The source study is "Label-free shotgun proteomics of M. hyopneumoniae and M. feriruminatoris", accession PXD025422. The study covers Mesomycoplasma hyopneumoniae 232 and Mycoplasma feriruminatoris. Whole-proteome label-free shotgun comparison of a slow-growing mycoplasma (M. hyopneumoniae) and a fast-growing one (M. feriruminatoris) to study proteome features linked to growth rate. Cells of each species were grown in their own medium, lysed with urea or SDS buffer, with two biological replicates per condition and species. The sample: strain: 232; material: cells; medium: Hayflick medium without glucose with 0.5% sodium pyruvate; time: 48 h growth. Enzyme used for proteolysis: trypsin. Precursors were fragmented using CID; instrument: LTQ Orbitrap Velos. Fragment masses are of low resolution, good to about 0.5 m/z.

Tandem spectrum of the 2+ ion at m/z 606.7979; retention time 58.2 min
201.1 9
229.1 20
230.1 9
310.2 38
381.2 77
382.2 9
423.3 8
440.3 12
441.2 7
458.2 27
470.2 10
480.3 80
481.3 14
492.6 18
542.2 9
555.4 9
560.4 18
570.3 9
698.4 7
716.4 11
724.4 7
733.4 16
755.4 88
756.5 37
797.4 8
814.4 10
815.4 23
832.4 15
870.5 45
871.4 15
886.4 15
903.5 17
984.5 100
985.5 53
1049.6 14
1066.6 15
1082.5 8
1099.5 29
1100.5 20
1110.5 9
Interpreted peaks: 310.2 y2 +YK, 381.2 y3 +A, 480.3 y4 +V, 755.4 y6 +FQ, 870.5 y7 +D, 984.5 y8 +N, 1099.5 y9 +D, 229.1 b2 +LD, 458.2 b4 +ND, 733.4 b6 +FQ, 832.4 b7 +V, 903.5 b8 +A, 1066.6 b9 +Y, 1082.5 y9-17, 440.3 b4-18, 716.4 b6-17, 814.4 b7-18, 815.4 b7-17, 886.4 b8-17, 201.1 a2, 382.2 y3 13C, 481.3 y4 13C, 756.5 y6 13C, 871.4 y7 13C, 985.5 y8 13C, 1100.5 y9 13C
Candidates, best first: {"LDNDFQVAYK": "99%"}
Modifications: none
Formula: C55H81N13O18
Precursor mass error: -0.8 ppm
Explained intensity: 85%
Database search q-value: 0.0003
Protein match: PB1 domain-containing protein (mhp683, Q5ZZM4)
Observed mass: 1211.581 Da